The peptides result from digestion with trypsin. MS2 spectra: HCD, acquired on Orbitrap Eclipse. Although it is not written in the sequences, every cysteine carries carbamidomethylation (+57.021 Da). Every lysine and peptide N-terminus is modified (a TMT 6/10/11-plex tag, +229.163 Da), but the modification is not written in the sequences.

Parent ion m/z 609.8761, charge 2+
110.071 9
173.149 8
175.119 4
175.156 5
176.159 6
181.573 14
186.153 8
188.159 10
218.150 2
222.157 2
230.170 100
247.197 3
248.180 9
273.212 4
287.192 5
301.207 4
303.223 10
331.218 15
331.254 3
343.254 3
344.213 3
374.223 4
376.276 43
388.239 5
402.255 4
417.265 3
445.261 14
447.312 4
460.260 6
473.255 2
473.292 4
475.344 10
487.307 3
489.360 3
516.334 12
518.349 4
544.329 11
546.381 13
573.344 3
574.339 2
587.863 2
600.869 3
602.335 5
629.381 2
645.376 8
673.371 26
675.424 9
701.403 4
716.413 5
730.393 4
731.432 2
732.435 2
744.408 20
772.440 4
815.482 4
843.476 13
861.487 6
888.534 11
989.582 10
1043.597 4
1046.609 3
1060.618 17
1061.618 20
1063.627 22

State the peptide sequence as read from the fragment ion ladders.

Precursor: m/z 609.8761; charge: 2+; neutral mass: 1217.738 Da.

From the C-terminus, the y series, with water plus one proton (19.018) as its origin:
y1 376.276: +357.258 = K(+229.16)
y2 475.344: +99.068 = V
y3 546.381: +71.037 = A
y4 675.424: +129.043 = E
y ion 888.534: +213.110 = a gap that fits G + R, or N + V (order open)
Final y -> MH+: 330.21 = T with the terminal +229.16

b series, reading in from the N-terminus, initial value a proton (1.007):
b1 331.218: +330.211 = T with the terminal +229.16
b2 388.239: +57.021 = G
b3 445.261: +57.022 = G
b4 544.329: +99.068 = V
b5 673.371: +129.042 = E
b6 744.408: +71.037 = A
b7 843.476: +99.068 = V
Last b -> MH+ - H2O (whole peptide): 357.26 = K(+229.16)

The match is TGGVEAVK (calculated mass 1217.739 Da).

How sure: 99%
Assigned peaks:
- 376.276: y1
- 475.344: y2
- 546.381: y3
- 675.424: y4
- 888.534: y7
- 331.218: b1
- 388.239: b2
- 445.261: b3
- 544.329: b4
- 673.371: b5
- 744.408: b6
- 843.476: b7
- 303.223: a1
- 417.265: a3
- 516.334: a4
- 645.376: a5
- 716.413: a6
- 815.482: a7
- 600.869: precursor-18^2
- 230.170: whole tag